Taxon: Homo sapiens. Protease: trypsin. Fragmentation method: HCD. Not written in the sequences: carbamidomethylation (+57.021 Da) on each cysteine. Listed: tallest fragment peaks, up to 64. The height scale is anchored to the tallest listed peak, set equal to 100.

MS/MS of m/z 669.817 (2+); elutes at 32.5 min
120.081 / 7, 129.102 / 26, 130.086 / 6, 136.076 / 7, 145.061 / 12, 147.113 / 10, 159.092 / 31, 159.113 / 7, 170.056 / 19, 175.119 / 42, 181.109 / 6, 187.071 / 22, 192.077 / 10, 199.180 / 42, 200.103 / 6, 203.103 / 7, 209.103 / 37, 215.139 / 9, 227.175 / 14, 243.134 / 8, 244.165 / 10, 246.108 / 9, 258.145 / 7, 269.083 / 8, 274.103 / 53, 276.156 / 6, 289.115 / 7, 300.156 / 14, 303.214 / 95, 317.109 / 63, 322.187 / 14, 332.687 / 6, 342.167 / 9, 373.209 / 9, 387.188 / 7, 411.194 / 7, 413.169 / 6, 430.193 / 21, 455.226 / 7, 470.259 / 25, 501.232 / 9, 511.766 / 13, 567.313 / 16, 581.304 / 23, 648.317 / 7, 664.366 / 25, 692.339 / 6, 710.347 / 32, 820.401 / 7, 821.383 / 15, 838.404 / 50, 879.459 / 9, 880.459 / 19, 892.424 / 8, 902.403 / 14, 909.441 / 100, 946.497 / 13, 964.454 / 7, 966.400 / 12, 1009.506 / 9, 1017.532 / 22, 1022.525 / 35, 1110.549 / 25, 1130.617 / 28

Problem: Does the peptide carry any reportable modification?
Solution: Yes, this peptide has carbamylation on the N-terminus.

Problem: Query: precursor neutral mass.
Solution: Take the m/z, subtract 1.00728, multiply what remains by 2, and you get 1337.619 Da.

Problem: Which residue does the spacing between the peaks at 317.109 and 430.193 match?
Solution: Spacing 113.084 -> leucine or isoleucine (L/I), residue mass 113.084.

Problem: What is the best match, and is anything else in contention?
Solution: [+43.0058]-SGELAQEYDKR, very high

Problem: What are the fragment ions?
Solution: 175.12 y1, 303.21 y2, 581.30 y4, 710.35 y5, 838.40 y6, 909.44 y7, 455.23 y7^2+, 1022.53 y8, 511.77 y8^2+, 317.11 b3, 430.19 b4, 501.23 b5, 692.34 y5-18, 820.40 y6-18, 821.38 y6-17, 411.19 y6-17^2+, 170.06 b2-18, 289.12 a3, 187.07 internal GE, 200.10 internal AQ, 215.14 internal EL-28, 243.13 internal EL, 300.16 internal GEL, 136.08 imm(Y)

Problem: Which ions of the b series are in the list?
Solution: b3, b4 and b5.